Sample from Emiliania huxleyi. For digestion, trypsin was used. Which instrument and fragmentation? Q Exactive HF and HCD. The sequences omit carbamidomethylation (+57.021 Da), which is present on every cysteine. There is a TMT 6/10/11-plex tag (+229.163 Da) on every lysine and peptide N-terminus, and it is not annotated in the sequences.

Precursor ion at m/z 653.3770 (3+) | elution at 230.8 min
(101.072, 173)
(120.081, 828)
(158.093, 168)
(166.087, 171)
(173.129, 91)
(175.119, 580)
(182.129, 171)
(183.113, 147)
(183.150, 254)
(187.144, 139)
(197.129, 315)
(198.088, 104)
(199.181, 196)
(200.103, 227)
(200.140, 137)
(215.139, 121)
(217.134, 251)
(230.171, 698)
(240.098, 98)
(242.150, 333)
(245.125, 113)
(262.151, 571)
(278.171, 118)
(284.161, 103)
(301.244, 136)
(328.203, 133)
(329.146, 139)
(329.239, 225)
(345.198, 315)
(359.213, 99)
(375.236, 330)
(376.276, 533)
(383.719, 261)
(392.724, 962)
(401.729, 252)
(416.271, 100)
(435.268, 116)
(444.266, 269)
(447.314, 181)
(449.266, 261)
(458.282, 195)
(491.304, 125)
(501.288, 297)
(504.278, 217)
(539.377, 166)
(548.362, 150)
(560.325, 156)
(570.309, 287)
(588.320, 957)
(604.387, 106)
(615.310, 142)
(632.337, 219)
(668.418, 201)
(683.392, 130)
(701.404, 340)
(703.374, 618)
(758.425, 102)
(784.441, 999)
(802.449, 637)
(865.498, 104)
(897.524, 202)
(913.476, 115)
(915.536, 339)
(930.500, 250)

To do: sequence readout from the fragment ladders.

The 3+ precursor ion, m/z 653.3770, has neutral mass 1957.109 Da.

Here is the y series, read from the C-terminus and starting from water plus a proton (19.018):
y1 175.119: +156.101 = R
y2 262.151: +87.032 = S
y3 375.236: +113.085 = L/I
y4 504.278: +129.042 = E
y5 632.337: +128.059 = Q
y6 703.374: +71.037 = A
y8 930.500: +227.126 = perhaps A + R, or L/I + N, or Q + V (order unknown)
Beyond the last y ion, up to the whole peptide (MH+): 1027.62 = a gap, left open

b fragments, read from the N-terminus, starting with one proton (1.007):
b1 345.198: +344.191 = D with the terminal +229.16
b2 444.266: +99.068 = V
b3 501.288: +57.022 = G
b4 588.320: +87.032 = S
b5 701.404: +113.084 = L/I
b6 802.449: +101.045 = T
b7 915.536: +113.087 = L/I

Joining the ladders at b 915.536 and y 930.500: 113.09 = L/I

These singly charged ions give only part of the sequence: DVGSLTLL(227.126 Da)AQELSR. L = Leu or Ile.

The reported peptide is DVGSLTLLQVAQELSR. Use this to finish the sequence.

QV weighs 227.127, for the gap of 227.126.
Whole peptide: calculated 1957.105 Da, measured 1957.109.

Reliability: 99%
Fragment matches: [(175.119, "y1"), (262.151, "y2"), (375.236, "y3"), (504.278, "y4"), (632.337, "y5"), (703.374, "y6"), (401.729, "y7^2+"), (930.500, "y8"), (345.198, "b1"), (444.266, "b2"), (501.288, "b3"), (588.320, "b4"), (701.404, "b5"), (802.449, "b6"), (915.536, "b7"), (158.093, "y1-17"), (245.125, "y2-17"), (615.310, "y5-17"), (392.724, "y7-18^2+"), (913.476, "y8-17"), (570.309, "b4-18"), (683.392, "b5-18"), (784.441, "b6-18"), (897.524, "b7-18"), (416.271, "a2"), (560.325, "a4"), (187.144, "int(LT-28)"), (197.129, "int(LT-18)"), (200.103, "int(AQ)"), (215.139, "int(LT)"), (242.150, "int(LQ)"), (329.146, "int(AQE)"), (101.072, "immonium Q"), (230.171, "cleaved tag")]